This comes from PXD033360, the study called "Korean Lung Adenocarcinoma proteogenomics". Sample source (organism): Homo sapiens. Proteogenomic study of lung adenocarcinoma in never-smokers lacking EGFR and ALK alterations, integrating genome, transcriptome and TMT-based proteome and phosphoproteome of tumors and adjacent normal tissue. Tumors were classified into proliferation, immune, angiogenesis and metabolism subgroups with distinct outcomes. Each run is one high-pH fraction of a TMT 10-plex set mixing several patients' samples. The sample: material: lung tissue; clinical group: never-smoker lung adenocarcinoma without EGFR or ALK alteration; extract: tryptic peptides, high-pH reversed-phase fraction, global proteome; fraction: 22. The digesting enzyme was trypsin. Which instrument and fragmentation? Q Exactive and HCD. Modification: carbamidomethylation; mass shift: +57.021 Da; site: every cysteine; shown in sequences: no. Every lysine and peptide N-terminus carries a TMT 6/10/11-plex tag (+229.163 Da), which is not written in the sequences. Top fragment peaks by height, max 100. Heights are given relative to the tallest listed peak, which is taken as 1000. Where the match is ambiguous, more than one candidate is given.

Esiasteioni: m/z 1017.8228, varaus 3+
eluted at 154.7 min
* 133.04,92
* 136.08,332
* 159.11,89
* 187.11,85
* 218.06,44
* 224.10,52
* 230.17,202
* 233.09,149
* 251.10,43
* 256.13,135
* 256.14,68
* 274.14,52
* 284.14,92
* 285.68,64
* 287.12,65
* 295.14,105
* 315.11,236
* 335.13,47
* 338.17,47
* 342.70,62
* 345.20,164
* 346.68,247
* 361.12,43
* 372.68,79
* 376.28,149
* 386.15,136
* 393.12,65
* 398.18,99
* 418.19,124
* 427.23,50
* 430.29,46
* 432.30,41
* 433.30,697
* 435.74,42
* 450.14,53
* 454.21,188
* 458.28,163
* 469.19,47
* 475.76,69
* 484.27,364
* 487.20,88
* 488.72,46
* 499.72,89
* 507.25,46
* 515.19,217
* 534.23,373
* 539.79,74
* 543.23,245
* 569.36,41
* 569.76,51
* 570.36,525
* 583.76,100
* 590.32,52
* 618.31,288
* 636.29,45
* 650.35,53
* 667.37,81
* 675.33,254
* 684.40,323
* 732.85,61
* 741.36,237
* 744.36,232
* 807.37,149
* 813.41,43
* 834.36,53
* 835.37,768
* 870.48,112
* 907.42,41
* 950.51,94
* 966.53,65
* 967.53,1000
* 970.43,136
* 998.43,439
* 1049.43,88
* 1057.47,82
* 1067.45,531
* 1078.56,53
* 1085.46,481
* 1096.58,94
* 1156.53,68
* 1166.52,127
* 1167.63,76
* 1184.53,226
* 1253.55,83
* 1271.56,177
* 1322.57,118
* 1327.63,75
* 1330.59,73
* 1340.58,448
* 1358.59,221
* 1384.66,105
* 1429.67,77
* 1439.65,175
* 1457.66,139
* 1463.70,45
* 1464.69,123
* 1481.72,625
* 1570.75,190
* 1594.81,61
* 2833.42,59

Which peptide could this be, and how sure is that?
DLCGCYSVSSVLPGCAEPWNHGK
Estimated confidence: almost certain

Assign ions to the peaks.
376.28 is y1 | 433.30 is y2 | 570.36 is y3 | 285.68 is y3 2+ | 684.40 is y4 | 342.70 is y4 2+ | 870.48 is y5 | 435.74 is y5 2+ | 967.53 is y6 | 484.27 is y6 2+ | 1096.58 is y7 | 1384.66 is y10 | 1481.72 is y11 | 741.36 is y11 2+ | 1594.81 is y12 | 345.20 is b1 | 458.28 is b2 | 618.31 is b3 | 675.33 is b4 | 835.37 is b5 | 998.43 is b6 | 1085.46 is b7 | 1184.53 is b8 | 1271.56 is b9 | 1358.59 is b10 | 1457.66 is b11 | 1570.75 is b12 | 667.37 is y4-NH3 | 427.23 is y5-NH3 2+ | 950.51 is y6-NH3 | 475.76 is y6-NH3 2+ | 1078.56 is y7-H2O | 539.79 is y7-H2O 2+ | 1463.70 is y11-H2O | 1464.69 is y11-NH3 | 732.85 is y11-NH3 2+ | 1067.45 is b7-H2O | 1166.52 is b8-H2O | 1253.55 is b9-H2O | 1340.58 is b10-H2O | 1439.65 is b11-H2O | 430.29 is a2 | 590.32 is a3 | 807.37 is a5 | 970.43 is a6 | 1057.47 is a7 | 1156.53 is a8 | 1330.59 is a10 | 1429.67 is a11 | 159.11 is internal-SV-CO | 187.11 is internal-SV | 218.06 is internal-CG | 233.09 is internal-YS-H2O | 251.10 is internal-YS | 256.13 is internal-SVS-H2O | 256.14 is internal-PW-CO | 274.14 is internal-SVS | 284.14 is internal-PW | 315.11 is internal-PGC | 361.12 is internal-CAE | 386.15 is internal-PGCA | 398.18 is internal-PWN | 515.19 is internal-PGCAE | 133.04 is immonium C(cam) | 136.08 is immonium Y | 230.17 is intact tag

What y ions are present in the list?
y1, y2, y3, y4, y5, y6, y7, y10, y11 and y12.